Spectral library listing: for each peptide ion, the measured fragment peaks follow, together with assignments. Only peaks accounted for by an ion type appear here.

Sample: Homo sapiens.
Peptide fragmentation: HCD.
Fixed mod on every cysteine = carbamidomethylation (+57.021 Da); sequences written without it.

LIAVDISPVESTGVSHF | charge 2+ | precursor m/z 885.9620
```
227.175[100] [b2]
199.180[74] [a2]
1059.507[56] [y10]
298.212[50] [b3]
1146.541[44] [y11]
286.140[31] [internal AVD]
1374.653[26] [y13]
734.346[23] [y7]
399.225[22] [internal IAVD]
284.160[20] [internal SPV]
390.177[19] [y3]
266.149[18] [internal SPV-18]
303.145[16] [y2]
1544.755[14] [y15]
512.308[13] [b5]
863.387[13] [y8]
326.169[11] [internal PVE]
546.264[7] [y5]
1259.621[7] [y12]
647.315[6] [y6]
166.086[6] [y1]
```
Estimated probability: 99%